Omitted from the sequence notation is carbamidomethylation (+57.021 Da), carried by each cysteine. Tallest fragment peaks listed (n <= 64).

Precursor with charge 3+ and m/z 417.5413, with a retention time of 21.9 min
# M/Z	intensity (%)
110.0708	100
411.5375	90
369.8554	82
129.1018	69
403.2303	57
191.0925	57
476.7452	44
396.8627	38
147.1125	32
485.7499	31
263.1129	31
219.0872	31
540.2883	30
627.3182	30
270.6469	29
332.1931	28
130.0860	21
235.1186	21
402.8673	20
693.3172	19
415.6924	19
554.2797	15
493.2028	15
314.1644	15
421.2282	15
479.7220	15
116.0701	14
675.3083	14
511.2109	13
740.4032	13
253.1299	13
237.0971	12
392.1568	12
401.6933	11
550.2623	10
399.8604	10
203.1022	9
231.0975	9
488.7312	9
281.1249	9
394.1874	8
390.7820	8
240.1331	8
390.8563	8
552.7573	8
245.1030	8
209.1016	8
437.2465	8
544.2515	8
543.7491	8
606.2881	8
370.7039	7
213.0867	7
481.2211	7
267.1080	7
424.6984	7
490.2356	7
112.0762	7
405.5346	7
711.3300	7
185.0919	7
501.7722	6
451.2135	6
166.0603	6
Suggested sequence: [Acetyl]-THETLSHAGQK, 99%
Mods: acetylation on the N-terminus; Chemical formula: C52H83N17O19; Precursor mass error: -2.4 ppm; Intensity explained: 75%; Cleavages seen: 10 of 10; Organism: Homo sapiens; Measured neutral mass: 1249.602 Da
Explained peaks:
immonium H: 110.07
a1: 116.07
y1-H2O: 129.10
y1-NH3: 130.09
y1: 147.11
int(ET-CO): 203.10
int(HA): 209.10
int(ET-H2O): 213.09
int(ET): 231.10
a2: 253.13
b2-H2O: 263.11
int(HE): 267.11
y5 2+: 270.65
b2: 281.12
y6 2+: 314.16
y3: 332.19
y10 3+: 369.86
y7 2+: 370.70
b3-H2O: 392.16
y4: 403.23
precursor-H2O 3+: 411.54
b7-H2O 2+: 415.69
y8 2+: 421.23
b7 2+: 424.70
b8-H2O 2+: 451.21
y9-H2O 2+: 476.75
b9-H2O 2+: 479.72
y9 2+: 485.75
b9 2+: 488.73
b4-H2O: 493.20
b4: 511.21
y5: 540.29
b10-H2O 2+: 543.75
b10-NH3 2+: 544.25
b10 2+: 552.76
y10 2+: 554.28
b5-H2O: 606.29
y6: 627.32
b6-H2O: 693.32
b6: 711.33
y7: 740.40

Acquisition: The biological source of the sample is Homo sapiens. The digesting enzyme was trypsin. Fragment ions were generated by HCD.